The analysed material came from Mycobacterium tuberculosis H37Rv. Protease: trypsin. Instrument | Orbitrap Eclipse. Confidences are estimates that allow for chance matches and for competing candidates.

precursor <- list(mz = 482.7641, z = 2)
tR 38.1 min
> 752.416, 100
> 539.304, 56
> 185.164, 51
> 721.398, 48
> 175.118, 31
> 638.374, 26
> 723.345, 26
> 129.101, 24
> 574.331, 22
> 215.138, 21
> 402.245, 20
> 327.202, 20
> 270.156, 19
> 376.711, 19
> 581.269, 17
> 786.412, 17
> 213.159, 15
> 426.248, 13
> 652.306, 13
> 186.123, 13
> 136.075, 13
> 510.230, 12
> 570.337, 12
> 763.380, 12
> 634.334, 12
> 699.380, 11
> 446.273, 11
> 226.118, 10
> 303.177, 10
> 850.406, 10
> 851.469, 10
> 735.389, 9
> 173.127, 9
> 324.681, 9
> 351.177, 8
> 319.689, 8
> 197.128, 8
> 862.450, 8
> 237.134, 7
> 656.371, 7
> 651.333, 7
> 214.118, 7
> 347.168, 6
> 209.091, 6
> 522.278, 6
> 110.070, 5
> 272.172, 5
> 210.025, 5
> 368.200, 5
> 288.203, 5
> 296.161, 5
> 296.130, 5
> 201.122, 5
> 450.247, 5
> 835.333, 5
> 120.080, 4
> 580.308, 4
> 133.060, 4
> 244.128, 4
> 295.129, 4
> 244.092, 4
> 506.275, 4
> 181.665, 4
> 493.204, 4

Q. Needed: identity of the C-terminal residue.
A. Arginine, i.e. R.

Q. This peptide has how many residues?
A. Residue count: 8.

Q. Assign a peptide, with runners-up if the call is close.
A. {"DKFQASIR": "very high, 99%"}

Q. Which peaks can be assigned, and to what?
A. 120.080 -> immonium F, 175.118 -> y1, 226.118 -> b2-H2O, 244.128 -> b2, 288.203 -> y2, 446.273 -> y4, 574.331 -> y5, 721.398 -> y6
Apparently also in the isolation window: LVNVHVQR [z=2] - 213.159 -> b2, 303.177 -> y2, 327.202 -> b3, 402.245 -> y3, 539.304 -> y4, 638.374 -> y5, 752.416 -> y6